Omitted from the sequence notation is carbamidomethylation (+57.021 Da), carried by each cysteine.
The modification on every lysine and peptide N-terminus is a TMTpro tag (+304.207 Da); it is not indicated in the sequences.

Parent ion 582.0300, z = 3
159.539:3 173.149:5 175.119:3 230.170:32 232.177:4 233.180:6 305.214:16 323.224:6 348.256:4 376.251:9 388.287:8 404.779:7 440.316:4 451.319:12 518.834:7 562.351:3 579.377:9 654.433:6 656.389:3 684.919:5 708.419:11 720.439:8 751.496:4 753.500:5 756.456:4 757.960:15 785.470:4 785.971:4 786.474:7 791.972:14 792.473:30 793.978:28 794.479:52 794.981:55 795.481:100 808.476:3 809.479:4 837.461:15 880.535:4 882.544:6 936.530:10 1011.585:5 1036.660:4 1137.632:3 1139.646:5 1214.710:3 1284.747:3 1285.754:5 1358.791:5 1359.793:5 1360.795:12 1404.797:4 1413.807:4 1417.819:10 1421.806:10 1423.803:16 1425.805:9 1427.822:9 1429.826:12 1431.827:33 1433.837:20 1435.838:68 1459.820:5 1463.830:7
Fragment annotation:
* 305.21 = whole tag
* 348.26 = a1+
* 376.25 = b1+
* 404.78 = b2++
* 451.32 = y1+
* 518.83 = b4++
* 562.35 = y2-NH3+
* 579.38 = y2+
* 684.92 = y6++
* 708.42 = y3+
* 837.46 = y4+
* 936.53 = y5+
* 1036.66 = b4+
Sequence: AKVEEQK 90%
PTMs: only the fixed ones
Formula: C59[13C]21H137N13[15N]6O22
Calculated monoisotopic mass: 1743.0712 Da
Bond coverage: 6 of 6
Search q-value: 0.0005
From protein: Caldesmon (CALD1, Q05682)
Protein positions: 381-387
Species: Homo sapiens
Order not fixed by the main ion series: none

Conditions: The sample under study is from Homo sapiens. Peptides were produced with trypsin as the protease. Fragmentation by HCD; spectra measured on Orbitrap Exploris 480.